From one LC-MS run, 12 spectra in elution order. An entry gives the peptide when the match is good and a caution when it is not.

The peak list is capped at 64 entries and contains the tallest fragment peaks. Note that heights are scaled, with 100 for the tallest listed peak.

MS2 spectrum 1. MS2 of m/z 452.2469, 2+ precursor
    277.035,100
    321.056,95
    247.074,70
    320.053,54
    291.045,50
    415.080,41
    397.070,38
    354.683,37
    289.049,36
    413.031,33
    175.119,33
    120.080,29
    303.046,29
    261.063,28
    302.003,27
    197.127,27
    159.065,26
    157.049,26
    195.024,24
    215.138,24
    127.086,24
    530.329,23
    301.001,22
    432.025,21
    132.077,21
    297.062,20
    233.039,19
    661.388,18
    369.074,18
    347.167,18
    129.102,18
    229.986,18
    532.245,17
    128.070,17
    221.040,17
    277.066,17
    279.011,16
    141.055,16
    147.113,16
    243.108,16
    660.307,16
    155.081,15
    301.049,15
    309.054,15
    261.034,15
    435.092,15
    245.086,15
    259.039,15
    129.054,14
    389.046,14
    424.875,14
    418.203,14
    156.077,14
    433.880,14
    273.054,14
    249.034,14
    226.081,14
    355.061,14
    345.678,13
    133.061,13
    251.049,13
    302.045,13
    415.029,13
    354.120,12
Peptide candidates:
* NQALQTTK [70%]
* something else [30%]
Assigned peaks:
    277.035,100 (none)
    321.056,95 (none)
    247.074,70 (none)
    320.053,54 (none)
    291.045,50 (none)
    415.080,41 (none)
    397.070,38 (none)
    354.683,37 (none)
    289.049,36 (none)
    413.031,33 (none)
    175.119,33 (none)
    120.080,29 (none)
    303.046,29 (none)
    261.063,28 (none)
    302.003,27 (none)
    197.127,27 (none)
    159.065,26 (none)
    157.049,26 (none)
    195.024,24 (none)
    215.138,24 (none)
    127.086,24 (none)
    530.329,23 (none)
    301.001,22 (none)
    432.025,21 (none)
    132.077,21 (none)
    297.062,20 (none)
    233.039,19 (none)
    661.388,18 (y6)
    369.074,18 (none)
    347.167,18 (none)
    129.102,18 (y1-18)
    229.986,18 (none)
    532.245,17 (none)
    128.070,17 (none)
    221.040,17 (none)
    277.066,17 (none)
    279.011,16 (none)
    141.055,16 (none)
    147.113,16 (y1)
    243.108,16 (b2)
    660.307,16 (none)
    155.081,15 (none)
    301.049,15 (none)
    309.054,15 (none)
    261.034,15 (none)
    435.092,15 (none)
    245.086,15 (none)
    259.039,15 (none)
    129.054,14 (none)
    389.046,14 (none)
    424.875,14 (none)
    418.203,14 (none)
    156.077,14 (none)
    433.880,14 (none)
    273.054,14 (none)
    249.034,14 (none)
    226.081,14 (b2-17)
    355.061,14 (none)
    345.678,13 (none)
    133.061,13 (none)
    251.049,13 (none)
    302.045,13 (none)
    415.029,13 (none)
    354.120,12 (none)

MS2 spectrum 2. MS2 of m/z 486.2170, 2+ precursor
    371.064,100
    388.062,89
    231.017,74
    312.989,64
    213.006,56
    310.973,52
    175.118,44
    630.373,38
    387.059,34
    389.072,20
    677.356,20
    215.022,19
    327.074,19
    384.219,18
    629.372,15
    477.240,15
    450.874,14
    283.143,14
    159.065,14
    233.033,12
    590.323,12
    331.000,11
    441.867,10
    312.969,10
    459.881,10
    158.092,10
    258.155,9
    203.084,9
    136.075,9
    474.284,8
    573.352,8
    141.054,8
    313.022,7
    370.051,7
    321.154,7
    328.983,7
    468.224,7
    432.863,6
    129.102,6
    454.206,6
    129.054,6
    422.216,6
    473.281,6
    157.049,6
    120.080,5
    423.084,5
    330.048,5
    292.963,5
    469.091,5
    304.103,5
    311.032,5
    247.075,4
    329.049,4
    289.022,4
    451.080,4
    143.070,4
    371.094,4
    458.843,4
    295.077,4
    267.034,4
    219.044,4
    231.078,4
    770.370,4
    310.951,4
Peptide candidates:
* M[+15.9949]M[+15.9949]SLSQSR [90%]
Elemental formula: C36H66N12O15S2 | Share of listed intensity explained: 11% | Protein's organism: Homo sapiens
Assigned peaks:
    371.064,100 (none)
    388.062,89 (none)
    231.017,74 (none)
    312.989,64 (none)
    213.006,56 (none)
    310.973,52 (none)
    175.118,44 (y1)
    630.373,38 (none)
    387.059,34 (none)
    389.072,20 (none)
    677.356,20 (y6)
    215.022,19 (none)
    327.074,19 (none)
    384.219,18 (none)
    629.372,15 (none)
    477.240,15 (y4)
    450.874,14 (none)
    283.143,14 (none)
    159.065,14 (none)
    233.033,12 (none)
    590.323,12 (y5)
    331.000,11 (none)
    441.867,10 (none)
    312.969,10 (none)
    459.881,10 (none)
    158.092,10 (y1-17)
    258.155,9 (none)
    203.084,9 (none)
    136.075,9 (none)
    474.284,8 (none)
    573.352,8 (none)
    141.054,8 (none)
    313.022,7 (none)
    370.051,7 (none)
    321.154,7 (none)
    328.983,7 (none)
    468.224,7 (none)
    432.863,6 (none)
    129.102,6 (none)
    454.206,6 (none)
    129.054,6 (none)
    422.216,6 (none)
    473.281,6 (none)
    157.049,6 (none)
    120.080,5 (none)
    423.084,5 (none)
    330.048,5 (none)
    292.963,5 (none)
    469.091,5 (none)
    304.103,5 (none)
    311.032,5 (none)
    247.075,4 (none)
    329.049,4 (none)
    289.022,4 (none)
    451.080,4 (none)
    143.070,4 (none)
    371.094,4 (none)
    458.843,4 (none)
    295.077,4 (b2)
    267.034,4 (none)
    219.044,4 (none)
    231.078,4 (b2-64)
    770.370,4 (none)
    310.951,4 (none)

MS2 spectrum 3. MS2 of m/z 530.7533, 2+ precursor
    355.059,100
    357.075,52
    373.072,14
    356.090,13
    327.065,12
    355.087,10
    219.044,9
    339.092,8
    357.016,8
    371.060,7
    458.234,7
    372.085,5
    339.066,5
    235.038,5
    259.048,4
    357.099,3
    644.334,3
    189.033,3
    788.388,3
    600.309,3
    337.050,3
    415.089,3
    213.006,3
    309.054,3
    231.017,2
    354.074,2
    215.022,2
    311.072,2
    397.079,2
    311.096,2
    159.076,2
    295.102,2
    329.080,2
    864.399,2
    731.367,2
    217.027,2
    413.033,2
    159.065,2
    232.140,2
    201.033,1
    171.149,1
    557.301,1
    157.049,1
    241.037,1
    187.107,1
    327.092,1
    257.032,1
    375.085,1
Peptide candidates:
* TGNGSSVPEGR [90%]
Elemental formula: C41H69N15O18 | Share of listed intensity explained: 6%
Assigned peaks:
    355.059,100 (none)
    357.075,52 (none)
    373.072,14 (none)
    356.090,13 (none)
    327.065,12 (none)
    355.087,10 (none)
    219.044,9 (none)
    339.092,8 (none)
    357.016,8 (none)
    371.060,7 (none)
    458.234,7 (y4)
    372.085,5 (none)
    339.066,5 (none)
    235.038,5 (none)
    259.048,4 (none)
    357.099,3 (none)
    644.334,3 (y6)
    189.033,3 (none)
    788.388,3 (y8)
    600.309,3 (none)
    337.050,3 (none)
    415.089,3 (none)
    213.006,3 (none)
    309.054,3 (none)
    231.017,2 (none)
    354.074,2 (none)
    215.022,2 (none)
    311.072,2 (none)
    397.079,2 (none)
    311.096,2 (none)
    159.076,2 (b2)
    295.102,2 (none)
    329.080,2 (none)
    864.399,2 (none)
    731.367,2 (y7)
    217.027,2 (none)
    413.033,2 (none)
    159.065,2 (none)
    232.140,2 (y2)
    201.033,1 (none)
    171.149,1 (none)
    557.301,1 (y5)
    157.049,1 (none)
    241.037,1 (none)
    187.107,1 (none)
    327.092,1 (none)
    257.032,1 (none)
    375.085,1 (none)

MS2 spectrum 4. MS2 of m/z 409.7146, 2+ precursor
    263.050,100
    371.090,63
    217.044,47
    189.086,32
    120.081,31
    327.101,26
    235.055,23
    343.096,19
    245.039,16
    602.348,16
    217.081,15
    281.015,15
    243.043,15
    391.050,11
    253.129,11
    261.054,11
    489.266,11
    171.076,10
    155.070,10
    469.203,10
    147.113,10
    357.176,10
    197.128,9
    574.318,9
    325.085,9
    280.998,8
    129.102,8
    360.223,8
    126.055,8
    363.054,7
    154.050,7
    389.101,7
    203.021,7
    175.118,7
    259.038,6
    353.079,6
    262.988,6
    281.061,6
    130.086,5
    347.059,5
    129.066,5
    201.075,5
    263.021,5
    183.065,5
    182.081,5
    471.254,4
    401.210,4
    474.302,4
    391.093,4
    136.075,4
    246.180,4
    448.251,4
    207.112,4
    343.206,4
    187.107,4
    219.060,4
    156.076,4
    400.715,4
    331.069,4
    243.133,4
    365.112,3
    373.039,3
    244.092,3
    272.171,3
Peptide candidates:
* SEIENVK [99%]
Elemental formula: C34H59N9O14 | Share of listed intensity explained: 15% | Protein's organism: Homo sapiens
Assigned peaks:
    263.050,100 (none)
    371.090,63 (none)
    217.044,47 (none)
    189.086,32 (a2)
    120.081,31 (none)
    327.101,26 (none)
    235.055,23 (none)
    343.096,19 (none)
    245.039,16 (none)
    602.348,16 (y5)
    217.081,15 (b2)
    281.015,15 (none)
    243.043,15 (none)
    391.050,11 (none)
    253.129,11 (none)
    261.054,11 (none)
    489.266,11 (y4)
    171.076,10 (none)
    155.070,10 (none)
    469.203,10 (none)
    147.113,10 (y1)
    357.176,10 (none)
    197.128,9 (none)
    574.318,9 (none)
    325.085,9 (none)
    280.998,8 (none)
    129.102,8 (y1-18)
    360.223,8 (y3)
    126.055,8 (none)
    363.054,7 (none)
    154.050,7 (none)
    389.101,7 (none)
    203.021,7 (none)
    175.118,7 (none)
    259.038,6 (none)
    353.079,6 (none)
    262.988,6 (none)
    281.061,6 (none)
    130.086,5 (y1-17)
    347.059,5 (none)
    129.066,5 (none)
    201.075,5 (none)
    263.021,5 (none)
    183.065,5 (none)
    182.081,5 (none)
    471.254,4 (y4-18)
    401.210,4 (none)
    474.302,4 (none)
    391.093,4 (none)
    136.075,4 (none)
    246.180,4 (y2)
    448.251,4 (none)
    207.112,4 (none)
    343.206,4 (none)
    187.107,4 (none)
    219.060,4 (none)
    156.076,4 (none)
    400.715,4 (none)
    331.069,4 (none)
    243.133,4 (none)
    365.112,3 (none)
    373.039,3 (none)
    244.092,3 (none)
    272.171,3 (none)

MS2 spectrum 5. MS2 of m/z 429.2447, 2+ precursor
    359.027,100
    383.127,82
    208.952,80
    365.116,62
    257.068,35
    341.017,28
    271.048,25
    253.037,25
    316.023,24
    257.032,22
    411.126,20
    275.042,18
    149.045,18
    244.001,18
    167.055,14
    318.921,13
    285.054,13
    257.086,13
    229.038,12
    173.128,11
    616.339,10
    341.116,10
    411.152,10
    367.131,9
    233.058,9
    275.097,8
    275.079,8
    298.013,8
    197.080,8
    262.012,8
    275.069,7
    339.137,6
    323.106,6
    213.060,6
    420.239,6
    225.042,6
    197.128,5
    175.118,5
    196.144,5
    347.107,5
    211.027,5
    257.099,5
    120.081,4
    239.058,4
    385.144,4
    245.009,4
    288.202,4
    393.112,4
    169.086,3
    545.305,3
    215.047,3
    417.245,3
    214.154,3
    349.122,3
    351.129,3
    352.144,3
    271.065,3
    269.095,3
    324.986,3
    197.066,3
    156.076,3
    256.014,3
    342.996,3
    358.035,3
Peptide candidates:
* QLAQELR [90%]
Elemental formula: C36H64N12O12 | Share of listed intensity explained: 4% | Protein's organism: Homo sapiens
Assigned peaks:
    359.027,100 (none)
    383.127,82 (none)
    208.952,80 (none)
    365.116,62 (none)
    257.068,35 (none)
    341.017,28 (none)
    271.048,25 (none)
    253.037,25 (none)
    316.023,24 (none)
    257.032,22 (none)
    411.126,20 (none)
    275.042,18 (none)
    149.045,18 (none)
    244.001,18 (none)
    167.055,14 (none)
    318.921,13 (none)
    285.054,13 (none)
    257.086,13 (none)
    229.038,12 (none)
    173.128,11 (none)
    616.339,10 (y5)
    341.116,10 (none)
    411.152,10 (none)
    367.131,9 (none)
    233.058,9 (none)
    275.097,8 (none)
    275.079,8 (none)
    298.013,8 (none)
    197.080,8 (none)
    262.012,8 (none)
    275.069,7 (none)
    339.137,6 (none)
    323.106,6 (none)
    213.060,6 (none)
    420.239,6 (precursor-18^2)
    225.042,6 (none)
    197.128,5 (none)
    175.118,5 (y1)
    196.144,5 (none)
    347.107,5 (none)
    211.027,5 (none)
    257.099,5 (none)
    120.081,4 (none)
    239.058,4 (none)
    385.144,4 (none)
    245.009,4 (none)
    288.202,4 (y2)
    393.112,4 (none)
    169.086,3 (none)
    545.305,3 (y4)
    215.047,3 (none)
    417.245,3 (y3)
    214.154,3 (a2)
    349.122,3 (none)
    351.129,3 (none)
    352.144,3 (none)
    271.065,3 (none)
    269.095,3 (none)
    324.986,3 (none)
    197.066,3 (none)
    156.076,3 (none)
    256.014,3 (none)
    342.996,3 (none)
    358.035,3 (none)

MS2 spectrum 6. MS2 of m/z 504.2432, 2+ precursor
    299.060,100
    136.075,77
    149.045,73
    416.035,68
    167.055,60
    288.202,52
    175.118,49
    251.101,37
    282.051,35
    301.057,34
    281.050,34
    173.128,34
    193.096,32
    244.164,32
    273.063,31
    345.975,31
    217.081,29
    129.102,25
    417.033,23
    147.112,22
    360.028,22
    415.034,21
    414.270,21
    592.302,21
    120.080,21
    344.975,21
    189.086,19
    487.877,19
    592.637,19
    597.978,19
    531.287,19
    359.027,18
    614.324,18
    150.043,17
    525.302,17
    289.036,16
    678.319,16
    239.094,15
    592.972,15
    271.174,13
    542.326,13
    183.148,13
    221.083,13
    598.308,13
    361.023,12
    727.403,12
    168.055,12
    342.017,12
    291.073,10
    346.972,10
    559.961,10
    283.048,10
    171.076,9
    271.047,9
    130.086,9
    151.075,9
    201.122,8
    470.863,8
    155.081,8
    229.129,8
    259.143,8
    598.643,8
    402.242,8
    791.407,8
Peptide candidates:
* SEIM[+15.9949]ELNR [90%]
Elemental formula: C40H70N12O16S | Share of listed intensity explained: 12% | Protein's organism: Homo sapiens
Assigned peaks:
    299.060,100 (none)
    136.075,77 (none)
    149.045,73 (none)
    416.035,68 (none)
    167.055,60 (none)
    288.202,52 (none)
    175.118,49 (y1)
    251.101,37 (none)
    282.051,35 (none)
    301.057,34 (none)
    281.050,34 (none)
    173.128,34 (none)
    193.096,32 (none)
    244.164,32 (none)
    273.063,31 (none)
    345.975,31 (none)
    217.081,29 (b2)
    129.102,25 (none)
    417.033,23 (none)
    147.112,22 (none)
    360.028,22 (none)
    415.034,21 (none)
    414.270,21 (none)
    592.302,21 (none)
    120.080,21 (none)
    344.975,21 (none)
    189.086,19 (a2)
    487.877,19 (none)
    592.637,19 (none)
    597.978,19 (none)
    531.287,19 (y4)
    359.027,18 (none)
    614.324,18 (y5-64)
    150.043,17 (none)
    525.302,17 (none)
    289.036,16 (none)
    678.319,16 (y5)
    239.094,15 (none)
    592.972,15 (none)
    271.174,13 (none)
    542.326,13 (none)
    183.148,13 (none)
    221.083,13 (none)
    598.308,13 (none)
    361.023,12 (none)
    727.403,12 (y6-64)
    168.055,12 (none)
    342.017,12 (none)
    291.073,10 (none)
    346.972,10 (none)
    559.961,10 (none)
    283.048,10 (none)
    171.076,9 (none)
    271.047,9 (none)
    130.086,9 (none)
    151.075,9 (none)
    201.122,8 (none)
    470.863,8 (none)
    155.081,8 (none)
    229.129,8 (none)
    259.143,8 (none)
    598.643,8 (none)
    402.242,8 (y3)
    791.407,8 (y6)

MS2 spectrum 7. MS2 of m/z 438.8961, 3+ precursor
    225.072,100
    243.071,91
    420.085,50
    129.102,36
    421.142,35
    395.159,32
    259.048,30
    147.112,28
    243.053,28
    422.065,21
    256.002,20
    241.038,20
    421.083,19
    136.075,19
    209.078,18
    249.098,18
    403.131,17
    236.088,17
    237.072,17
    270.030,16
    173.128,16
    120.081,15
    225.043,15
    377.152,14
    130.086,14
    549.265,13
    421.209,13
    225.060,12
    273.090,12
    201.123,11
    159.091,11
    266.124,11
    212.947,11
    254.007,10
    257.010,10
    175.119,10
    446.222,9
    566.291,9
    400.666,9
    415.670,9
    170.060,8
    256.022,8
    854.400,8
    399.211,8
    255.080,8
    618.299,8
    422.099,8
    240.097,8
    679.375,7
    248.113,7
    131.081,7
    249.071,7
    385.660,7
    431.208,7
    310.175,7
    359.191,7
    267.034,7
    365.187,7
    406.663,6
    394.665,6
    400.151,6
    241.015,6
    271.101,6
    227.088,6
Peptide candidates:
* QHPSVSLQQYK [90%]
Elemental formula: C58H91N17O18 | Share of listed intensity explained: 18% | Protein's organism: Homo sapiens
Assigned peaks:
    225.072,100 (none)
    243.071,91 (none)
    420.085,50 (none)
    129.102,36 (y1-18)
    421.142,35 (none)
    395.159,32 (none)
    259.048,30 (none)
    147.112,28 (y1)
    243.053,28 (none)
    422.065,21 (none)
    256.002,20 (none)
    241.038,20 (none)
    421.083,19 (none)
    136.075,19 (immonium Y)
    209.078,18 (none)
    249.098,18 (b2-17)
    403.131,17 (none)
    236.088,17 (none)
    237.072,17 (none)
    270.030,16 (none)
    173.128,16 (none)
    120.081,15 (none)
    225.043,15 (none)
    377.152,14 (none)
    130.086,14 (y1-17)
    549.265,13 (y4-17)
    421.209,13 (y3-17)
    225.060,12 (none)
    273.090,12 (none)
    201.123,11 (none)
    159.091,11 (none)
    266.124,11 (b2)
    212.947,11 (none)
    254.007,10 (none)
    257.010,10 (none)
    175.119,10 (none)
    446.222,9 (none)
    566.291,9 (y4)
    400.666,9 (none)
    415.670,9 (none)
    170.060,8 (none)
    256.022,8 (none)
    854.400,8 (none)
    399.211,8 (none)
    255.080,8 (none)
    618.299,8 (b6-18)
    422.099,8 (none)
    240.097,8 (none)
    679.375,7 (y5)
    248.113,7 (b2-18)
    131.081,7 (none)
    249.071,7 (none)
    385.660,7 (none)
    431.208,7 (none)
    310.175,7 (y2)
    359.191,7 (none)
    267.034,7 (none)
    365.187,7 (none)
    406.663,6 (none)
    394.665,6 (none)
    400.151,6 (none)
    241.015,6 (none)
    271.101,6 (none)
    227.088,6 (none)

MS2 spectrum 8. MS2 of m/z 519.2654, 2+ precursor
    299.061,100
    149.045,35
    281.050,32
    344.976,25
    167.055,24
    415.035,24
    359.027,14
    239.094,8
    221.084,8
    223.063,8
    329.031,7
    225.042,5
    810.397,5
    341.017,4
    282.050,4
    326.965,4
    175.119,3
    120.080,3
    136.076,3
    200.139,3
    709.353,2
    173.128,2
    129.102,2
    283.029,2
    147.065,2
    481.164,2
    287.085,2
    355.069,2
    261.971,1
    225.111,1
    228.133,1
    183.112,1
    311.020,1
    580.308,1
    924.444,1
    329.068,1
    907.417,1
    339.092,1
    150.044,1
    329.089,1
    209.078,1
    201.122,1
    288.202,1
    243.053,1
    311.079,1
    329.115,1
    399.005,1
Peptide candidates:
* LNTEEYLR [90%]
Elemental formula: C45H72N12O16 | Share of listed intensity explained: 6% | Protein's organism: Homo sapiens
Assigned peaks:
    299.061,100 (none)
    149.045,35 (none)
    281.050,32 (none)
    344.976,25 (none)
    167.055,24 (none)
    415.035,24 (none)
    359.027,14 (none)
    239.094,8 (none)
    221.084,8 (none)
    223.063,8 (none)
    329.031,7 (none)
    225.042,5 (none)
    810.397,5 (y6)
    341.017,4 (none)
    282.050,4 (none)
    326.965,4 (none)
    175.119,3 (y1)
    120.080,3 (none)
    136.076,3 (immonium Y)
    200.139,3 (a2)
    709.353,2 (y5)
    173.128,2 (none)
    129.102,2 (none)
    283.029,2 (none)
    147.065,2 (none)
    481.164,2 (none)
    287.085,2 (none)
    355.069,2 (none)
    261.971,1 (none)
    225.111,1 (none)
    228.133,1 (b2)
    183.112,1 (none)
    311.020,1 (none)
    580.308,1 (y4)
    924.444,1 (y7)
    329.068,1 (none)
    907.417,1 (y7-17)
    339.092,1 (none)
    150.044,1 (none)
    329.089,1 (none)
    209.078,1 (none)
    201.122,1 (none)
    288.202,1 (y2)
    243.053,1 (none)
    311.079,1 (none)
    329.115,1 (none)
    399.005,1 (none)

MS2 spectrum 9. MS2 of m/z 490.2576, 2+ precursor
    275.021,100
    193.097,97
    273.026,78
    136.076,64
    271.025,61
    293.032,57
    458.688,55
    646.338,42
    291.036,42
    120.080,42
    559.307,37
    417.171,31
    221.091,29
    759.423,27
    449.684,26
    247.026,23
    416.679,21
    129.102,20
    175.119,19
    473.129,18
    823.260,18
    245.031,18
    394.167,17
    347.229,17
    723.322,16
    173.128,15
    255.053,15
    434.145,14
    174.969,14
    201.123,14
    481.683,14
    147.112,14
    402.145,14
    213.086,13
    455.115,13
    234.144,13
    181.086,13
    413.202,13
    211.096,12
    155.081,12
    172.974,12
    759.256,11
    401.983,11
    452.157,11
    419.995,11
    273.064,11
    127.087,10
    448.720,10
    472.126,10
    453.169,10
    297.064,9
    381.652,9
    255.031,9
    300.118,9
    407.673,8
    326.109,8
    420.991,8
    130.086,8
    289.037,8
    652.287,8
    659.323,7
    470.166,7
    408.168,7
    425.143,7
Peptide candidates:
* GYLSPDLSK [99%]
Elemental formula: C44H70N10O15 | Share of listed intensity explained: 28%
Assigned peaks:
    275.021,100 (none)
    193.097,97 (a2)
    273.026,78 (none)
    136.076,64 (immonium Y)
    271.025,61 (none)
    293.032,57 (none)
    458.688,55 (none)
    646.338,42 (y6)
    291.036,42 (none)
    120.080,42 (none)
    559.307,37 (y5)
    417.171,31 (none)
    221.091,29 (b2)
    759.423,27 (y7)
    449.684,26 (none)
    247.026,23 (none)
    416.679,21 (none)
    129.102,20 (y1-18)
    175.119,19 (none)
    473.129,18 (none)
    823.260,18 (none)
    245.031,18 (none)
    394.167,17 (none)
    347.229,17 (y3)
    723.322,16 (none)
    173.128,15 (none)
    255.053,15 (none)
    434.145,14 (none)
    174.969,14 (none)
    201.123,14 (none)
    481.683,14 (none)
    147.112,14 (y1)
    402.145,14 (none)
    213.086,13 (none)
    455.115,13 (none)
    234.144,13 (y2)
    181.086,13 (none)
    413.202,13 (int LSPD)
    211.096,12 (none)
    155.081,12 (none)
    172.974,12 (none)
    759.256,11 (none)
    401.983,11 (none)
    452.157,11 (none)
    419.995,11 (none)
    273.064,11 (none)
    127.087,10 (none)
    448.720,10 (none)
    472.126,10 (none)
    453.169,10 (none)
    297.064,9 (none)
    381.652,9 (none)
    255.031,9 (none)
    300.118,9 (int SPD)
    407.673,8 (none)
    326.109,8 (none)
    420.991,8 (none)
    130.086,8 (y1-17)
    289.037,8 (none)
    652.287,8 (none)
    659.323,7 (none)
    470.166,7 (none)
    408.168,7 (none)
    425.143,7 (none)

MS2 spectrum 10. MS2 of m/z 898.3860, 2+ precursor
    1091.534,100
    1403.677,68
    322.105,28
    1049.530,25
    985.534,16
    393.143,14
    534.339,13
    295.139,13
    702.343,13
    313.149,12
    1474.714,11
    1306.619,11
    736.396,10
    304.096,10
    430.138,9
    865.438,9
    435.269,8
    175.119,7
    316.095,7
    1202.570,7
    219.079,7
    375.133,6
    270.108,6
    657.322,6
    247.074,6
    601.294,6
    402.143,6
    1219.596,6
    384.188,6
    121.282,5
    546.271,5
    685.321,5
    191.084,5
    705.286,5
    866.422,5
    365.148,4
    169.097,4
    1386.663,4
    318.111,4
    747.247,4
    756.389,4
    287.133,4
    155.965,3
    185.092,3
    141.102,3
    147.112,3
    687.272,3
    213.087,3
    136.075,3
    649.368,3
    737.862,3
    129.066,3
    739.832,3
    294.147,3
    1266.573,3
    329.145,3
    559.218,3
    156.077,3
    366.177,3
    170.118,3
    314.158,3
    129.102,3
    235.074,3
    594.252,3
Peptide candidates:
* MDAPDGC[+57.0215]PPAVYEVM[+15.9949]K [90%]
Elemental formula: C76H118N18O26S3 | Share of listed intensity explained: 15% | Protein's organism: Homo sapiens
Assigned peaks:
    1091.534,100 (none)
    1403.677,68 (none)
    322.105,28 (none)
    1049.530,25 (y9)
    985.534,16 (y9-64)
    393.143,14 (none)
    534.339,13 (none)
    295.139,13 (none)
    702.343,13 (none)
    313.149,12 (none)
    1474.714,11 (none)
    1306.619,11 (none)
    736.396,10 (none)
    304.096,10 (none)
    430.138,9 (none)
    865.438,9 (none)
    435.269,8 (none)
    175.119,7 (none)
    316.095,7 (none)
    1202.570,7 (none)
    219.079,7 (a2)
    375.133,6 (none)
    270.108,6 (none)
    657.322,6 (none)
    247.074,6 (b2)
    601.294,6 (none)
    402.143,6 (none)
    1219.596,6 (none)
    384.188,6 (none)
    121.282,5 (none)
    546.271,5 (none)
    685.321,5 (y5)
    191.084,5 (none)
    705.286,5 (none)
    866.422,5 (none)
    365.148,4 (none)
    169.097,4 (none)
    1386.663,4 (none)
    318.111,4 (b3)
    747.247,4 (b7)
    756.389,4 (none)
    287.133,4 (none)
    155.965,3 (none)
    185.092,3 (none)
    141.102,3 (none)
    147.112,3 (y1)
    687.272,3 (none)
    213.087,3 (none)
    136.075,3 (immonium Y)
    649.368,3 (none)
    737.862,3 (none)
    129.066,3 (none)
    739.832,3 (y13^2)
    294.147,3 (y2)
    1266.573,3 (y11)
    329.145,3 (none)
    559.218,3 (none)
    156.077,3 (none)
    366.177,3 (none)
    170.118,3 (none)
    314.158,3 (none)
    129.102,3 (y1-18)
    235.074,3 (none)
    594.252,3 (none)

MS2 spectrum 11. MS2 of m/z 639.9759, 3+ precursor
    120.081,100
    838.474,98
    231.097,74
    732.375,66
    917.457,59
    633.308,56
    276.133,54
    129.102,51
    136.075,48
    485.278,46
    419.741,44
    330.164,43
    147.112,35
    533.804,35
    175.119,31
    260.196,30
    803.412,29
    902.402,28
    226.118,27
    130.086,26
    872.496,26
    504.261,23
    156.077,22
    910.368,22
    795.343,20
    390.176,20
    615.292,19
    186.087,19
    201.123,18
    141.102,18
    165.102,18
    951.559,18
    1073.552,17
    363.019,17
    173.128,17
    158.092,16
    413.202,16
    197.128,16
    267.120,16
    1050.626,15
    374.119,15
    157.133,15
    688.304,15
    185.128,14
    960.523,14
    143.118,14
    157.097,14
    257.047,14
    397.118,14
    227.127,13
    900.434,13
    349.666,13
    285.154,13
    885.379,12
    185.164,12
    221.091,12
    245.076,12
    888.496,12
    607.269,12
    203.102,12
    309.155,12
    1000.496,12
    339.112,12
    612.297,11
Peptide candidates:
* FQNPQTEGVNAVEDEIK [99%]
Elemental formula: C82H128N22O31 | Share of listed intensity explained: 41% | Protein's organism: Homo sapiens
Assigned peaks:
    120.081,100 (immonium F)
    838.474,98 (none)
    231.097,74 (none)
    732.375,66 (y6)
    917.457,59 (y8)
    633.308,56 (y5)
    276.133,54 (b2)
    129.102,51 (y1-18)
    136.075,48 (none)
    485.278,46 (none)
    419.741,44 (none)
    330.164,43 (none)
    147.112,35 (y1)
    533.804,35 (none)
    175.119,31 (none)
    260.196,30 (y2)
    803.412,29 (y7)
    902.402,28 (b8)
    226.118,27 (none)
    130.086,26 (y1-17)
    872.496,26 (none)
    504.261,23 (y4)
    156.077,22 (none)
    910.368,22 (none)
    795.343,20 (none)
    390.176,20 (b3)
    615.292,19 (b5)
    186.087,19 (none)
    201.123,18 (none)
    141.102,18 (none)
    165.102,18 (none)
    951.559,18 (none)
    1073.552,17 (y10)
    363.019,17 (none)
    173.128,17 (none)
    158.092,16 (none)
    413.202,16 (none)
    197.128,16 (none)
    267.120,16 (none)
    1050.626,15 (none)
    374.119,15 (int EDE)
    157.133,15 (none)
    688.304,15 (none)
    185.128,14 (none)
    960.523,14 (none)
    143.118,14 (none)
    157.097,14 (none)
    257.047,14 (none)
    397.118,14 (none)
    227.127,13 (none)
    900.434,13 (y8-17)
    349.666,13 (none)
    285.154,13 (int VNA)
    885.379,12 (b8-17)
    185.164,12 (none)
    221.091,12 (none)
    245.076,12 (none)
    888.496,12 (none)
    607.269,12 (none)
    203.102,12 (none)
    309.155,12 (none)
    1000.496,12 (none)
    339.112,12 (none)
    612.297,11 (int PQTEGV)

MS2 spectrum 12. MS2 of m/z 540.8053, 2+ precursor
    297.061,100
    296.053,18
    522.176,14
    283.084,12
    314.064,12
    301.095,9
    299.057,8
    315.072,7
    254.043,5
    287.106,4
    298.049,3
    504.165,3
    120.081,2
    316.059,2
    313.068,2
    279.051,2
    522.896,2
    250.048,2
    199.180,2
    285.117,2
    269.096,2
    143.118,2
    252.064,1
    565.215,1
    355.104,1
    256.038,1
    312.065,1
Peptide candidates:
* GLTYLWSLK [60%]
* something else [40%]
Assigned peaks:
    297.061,100 (none)
    296.053,18 (none)
    522.176,14 (none)
    283.084,12 (none)
    314.064,12 (none)
    301.095,9 (none)
    299.057,8 (none)
    315.072,7 (none)
    254.043,5 (none)
    287.106,4 (none)
    298.049,3 (none)
    504.165,3 (none)
    120.081,2 (none)
    316.059,2 (none)
    313.068,2 (none)
    279.051,2 (none)
    522.896,2 (none)
    250.048,2 (none)
    199.180,2 (none)
    285.117,2 (none)
    269.096,2 (none)
    143.118,2 (a2)
    252.064,1 (none)
    565.215,1 (none)
    355.104,1 (none)
    256.038,1 (none)
    312.065,1 (none)

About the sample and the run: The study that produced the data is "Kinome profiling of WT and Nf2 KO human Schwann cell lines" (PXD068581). The origin of the sample is Homo sapiens. The peptides result from digestion with trypsin. Fragment spectra were generated by HCD and measured on Q Exactive HF.